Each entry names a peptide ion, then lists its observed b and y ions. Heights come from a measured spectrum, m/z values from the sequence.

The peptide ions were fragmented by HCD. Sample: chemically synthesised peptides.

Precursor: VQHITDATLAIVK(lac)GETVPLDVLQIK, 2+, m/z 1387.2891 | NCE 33
147.113 / 49 <y1>, 228.134 / 53 <b2>, 260.197 / 90 <y2>, 365.193 / 962 <b3>, 388.255 / 136 <y3>,
478.277 / 375 <b4>, 501.340 / 196 <y4>, 579.325 / 91 <b5>, 600.408 / 273 <y5>, 694.352 / 226 <b6>,
715.435 / 136 <y6>, 765.389 / 296 <b7>, 866.437 / 273 <b8>, 875.473 / 24 <b16²⁺>, 925.572 / 999 <y8>,
979.521 / 223 <b9>, 1024.640 / 122 <y9>, 1050.558 / 738 <b10>, 1125.688 / 113 <y10>, 1148.654 / 23 <y21²⁺>,
1163.642 / 402 <b11>, 1254.730 / 57 <y11>, 1262.710 / 189 <b12>, 1311.752 / 296 <y12>, 1462.826 / 86 <b13>,
1511.868 / 230 <y13>, 1519.848 / 32 <b14>, 1610.936 / 205 <y14>, 1724.020 / 117 <y15>, 1795.057 / 113 <y16>,
1849.007 / 27 <b17>, 1908.142 / 36 <y17>

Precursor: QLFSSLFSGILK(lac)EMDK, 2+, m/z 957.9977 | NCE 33
147.113 / 214 <y1>, 242.150 / 790 <b2>, 262.140 / 303 <y2>, 389.218 / 613 <b3>, 393.180 / 396 <y3>,
476.250 / 73 <b4>, 522.223 / 683 <y4>, 563.282 / 25 <b5>, 676.366 / 43 <b6>, 722.339 / 885 <y5>,
835.423 / 746 <y6>, 837.426 / 73 <y14²⁺>, 948.507 / 159 <y7>, 1005.529 / 554 <y8>, 1092.561 / 999 <y9>,
1239.629 / 934 <y10>, 1352.713 / 244 <y11>, 1439.745 / 289 <y12>, 1526.777 / 317 <y13>, 1673.845 / 329 <y14>

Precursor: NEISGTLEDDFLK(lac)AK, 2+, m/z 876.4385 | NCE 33
147.113 / 103 <y1>, 218.150 / 113 <y2>, 244.093 / 999 <b2>, 357.177 / 373 <b3>, 418.266 / 311 <y3>,
444.209 / 38 <b4>, 531.350 / 107 <y4>, 678.419 / 126 <y5>, 793.445 / 124 <y6>, 908.472 / 148 <y7>,
1037.515 / 220 <y8>, 1150.599 / 206 <y9>, 1251.647 / 93 <y10>, 1308.668 / 131 <y11>, 1395.700 / 340 <y12>,
1508.784 / 68 <y13>

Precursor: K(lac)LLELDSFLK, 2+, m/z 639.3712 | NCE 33
147.113 / 104 <y1>, 260.197 / 110 <y2>, 314.207 / 321 <b2>, 407.265 / 92 <y3>, 427.292 / 218 <b3>,
494.297 / 224 <y4>, 556.334 / 45 <b4>, 609.324 / 147 <y5>, 722.408 / 221 <y6>, 851.451 / 354 <y7>,
964.535 / 999 <y8>, 1018.546 / 10 <b8>, 1077.619 / 245 <y9>

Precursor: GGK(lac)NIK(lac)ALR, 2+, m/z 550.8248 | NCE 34
115.050 / 28 <b2>, 175.119 / 211 <y1>, 288.203 / 141 <y2>, 315.166 / 526 <b3>, 336.724 / 5 <y5²⁺>,
359.240 / 370 <y3>, 393.745 / 3 <y6²⁺>, 429.209 / 94 <b4>, 493.803 / 38 <y7²⁺>, 522.314 / 3 <y8²⁺>,
542.293 / 51 <b5>, 559.356 / 715 <y4>, 672.440 / 381 <y5>, 742.409 / 11 <b6>, 786.483 / 999 <y6>,
813.446 / 9 <b7>, 926.531 / 3 <b8>, 986.599 / 38 <y7>

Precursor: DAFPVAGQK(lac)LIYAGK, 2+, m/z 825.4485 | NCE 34
147.113 / 117 <y1>, 187.071 / 265 <b2>, 204.134 / 392 <y2>, 275.171 / 384 <y3>, 334.140 / 154 <b3>,
431.193 / 126 <b4>, 438.235 / 709 <y4>, 525.303 / 57 <y9²⁺>, 530.261 / 32 <b5>, 551.319 / 281 <y5>,
560.822 / 19 <y10²⁺>, 601.298 / 29 <b6>, 658.882 / 470 <y12²⁺>, 664.403 / 222 <y6>, 688.366 / 30 <b12²⁺>,
732.417 / 24 <y13²⁺>, 786.378 / 18 <b8>, 864.519 / 229 <y7>, 986.494 / 33 <b9>, 992.578 / 61 <y8>,
1049.599 / 643 <y9>, 1120.636 / 999 <y10>, 1219.704 / 229 <y11>, 1316.757 / 579 <y12>

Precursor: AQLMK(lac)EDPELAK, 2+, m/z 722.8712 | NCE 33
147.113 / 244 <y1>, 200.103 / 999 <b2>, 218.150 / 164 <y2>, 313.187 / 453 <b3>, 331.234 / 128 <y3>,
501.261 / 84 <y8²⁺>, 557.329 / 806 <y5>, 672.356 / 121 <y6>, 801.399 / 350 <y7>, 1001.515 / 315 <y8>,
1132.555 / 451 <y9>, 1245.640 / 298 <y10>

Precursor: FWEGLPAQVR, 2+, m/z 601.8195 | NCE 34
175.119 / 281 <y1>, 274.187 / 30 <y2>, 285.672 / 48 <y5²⁺>, 334.155 / 264 <b2>, 402.246 / 33 <y3>,
473.283 / 48 <y4>, 520.219 / 35 <b4>, 570.336 / 882 <y5>, 683.420 / 86 <y6>, 740.441 / 628 <y7>,
869.484 / 999 <y8>, 1055.563 / 59 <y9>

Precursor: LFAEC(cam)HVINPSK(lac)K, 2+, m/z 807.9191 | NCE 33
147.113 / 472 <y1>, 261.160 / 568 <b2>, 332.197 / 174 <b3>, 347.229 / 722 <y2>, 434.261 / 125 <y3>,
461.239 / 112 <b4>, 531.314 / 999 <y4>, 645.357 / 510 <y5>, 758.441 / 527 <y6>, 857.509 / 352 <y7>,
994.568 / 311 <y8>

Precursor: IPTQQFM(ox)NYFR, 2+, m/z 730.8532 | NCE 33
175.119 / 999 <y1>, 211.144 / 389 <b2>, 322.187 / 278 <y2>, 440.250 / 120 <b4>, 485.251 / 189 <y3>,
575.261 / 107 <y8²⁺>, 599.294 / 233 <y4>, 674.311 / 674 <y10²⁺>, 746.329 / 157 <y5>, 893.397 / 443 <y6>,
1021.456 / 547 <y7>, 1149.515 / 287 <y8>, 1250.562 / 554 <y9>, 1347.615 / 145 <y10>

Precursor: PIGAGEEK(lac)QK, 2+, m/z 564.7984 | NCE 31
147.113 / 87 <y1>, 211.144 / 368 <b2>, 268.166 / 167 <b3>, 275.171 / 51 <y2>, 339.203 / 83 <b4>,
367.190 / 3 <y5²⁺>, 395.701 / 3 <y6²⁺>, 396.224 / 8 <b5>, 427.716 / 2 <b8²⁺>, 431.219 / 7 <y7²⁺>,
459.730 / 2 <y8²⁺>, 475.287 / 95 <y3>, 525.267 / 24 <b6>, 604.330 / 79 <y4>, 654.309 / 16 <b7>,
733.373 / 24 <y5>, 790.394 / 203 <y6>, 854.425 / 12 <b8>, 861.431 / 89 <y7>, 918.453 / 999 <y8>,
982.484 / 8 <b9>, 1031.537 / 182 <y9>

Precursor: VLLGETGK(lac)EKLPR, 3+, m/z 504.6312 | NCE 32
175.119 / 999 <y1>, 213.160 / 394 <b2>, 272.172 / 521 <y2>, 385.256 / 84 <y3>, 500.793 / 230 <y8²⁺>,
513.351 / 94 <y4>, 565.314 / 125 <y9²⁺>, 593.825 / 516 <y10²⁺>, 642.393 / 138 <y5>, 650.367 / 772 <y11²⁺>,
669.387 / 262 <b12²⁺>, 670.377 / 11 <b7>, 706.909 / 94 <y12²⁺>, 899.531 / 107 <y7>, 1000.579 / 36 <y8>